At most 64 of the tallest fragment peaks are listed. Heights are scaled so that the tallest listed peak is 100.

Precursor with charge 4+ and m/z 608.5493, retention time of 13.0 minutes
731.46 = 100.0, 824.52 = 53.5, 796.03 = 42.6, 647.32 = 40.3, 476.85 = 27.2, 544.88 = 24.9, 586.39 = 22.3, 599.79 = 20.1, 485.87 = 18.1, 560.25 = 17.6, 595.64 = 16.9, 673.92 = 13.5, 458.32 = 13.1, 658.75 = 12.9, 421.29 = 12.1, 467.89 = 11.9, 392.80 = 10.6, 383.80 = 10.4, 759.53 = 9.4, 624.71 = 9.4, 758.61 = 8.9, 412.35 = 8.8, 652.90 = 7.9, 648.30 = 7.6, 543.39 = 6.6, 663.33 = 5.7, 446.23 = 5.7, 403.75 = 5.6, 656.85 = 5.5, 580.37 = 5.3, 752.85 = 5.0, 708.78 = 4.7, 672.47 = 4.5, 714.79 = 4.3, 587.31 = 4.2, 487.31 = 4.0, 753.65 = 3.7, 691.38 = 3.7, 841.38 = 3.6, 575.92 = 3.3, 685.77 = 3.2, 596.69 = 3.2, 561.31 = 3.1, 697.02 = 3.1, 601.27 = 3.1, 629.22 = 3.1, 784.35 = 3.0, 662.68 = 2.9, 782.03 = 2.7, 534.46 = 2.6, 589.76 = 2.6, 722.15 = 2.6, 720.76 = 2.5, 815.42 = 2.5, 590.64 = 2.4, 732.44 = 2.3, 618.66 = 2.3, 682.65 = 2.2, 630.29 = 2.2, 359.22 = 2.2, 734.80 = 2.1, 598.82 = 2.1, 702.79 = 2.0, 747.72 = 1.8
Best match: (tmt)-IDASK(tmt)N(deam)EEDEGHSNSSPR (0.98)
Mods: a TMT 6/10/11-plex tag on the N-terminus, a TMT 6/10/11-plex tag on K5 and deamidation on N6 | Formula: C93[13C]8H161N27[15N]2O40 | Calculated mass: 2430.1665 Da | Matched intensity: 63% | Bonds covered: 10 of 17 | Neutral mass: 2430.168 Da
Fragment assignments: y3 = 359.22, y4 = 446.23, y5 = 560.25, y6 = 647.32, y7 = 784.35, y7++ = 392.80, y8 = 841.38, y8++ = 421.29, y9++ = 485.87, y16+++ = 658.75, b2 = 458.32, b6++ = 544.88, b8++ = 673.92, b9++ = 731.46, b10++ = 796.03, b11++ = 824.52, y9-H2O++ = 476.85, y5 isotope = 561.31, y6 isotope = 648.30

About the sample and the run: The sample comes from Homo sapiens. The sample: run type: fraction series; strain: Jurkat; material: cells; health: T-cell acute lymphoblastic leukemia cell line; time: 4 hours; tmt channels: vehicle (DMSO) x3, ALV1 1 µM, ALV2 1 µM; fraction: 2. The proteins underwent trypsin digestion. Acquisition: CID on Orbitrap Fusion Lumos. MS2 resolution: low (0.5 m/z tolerance).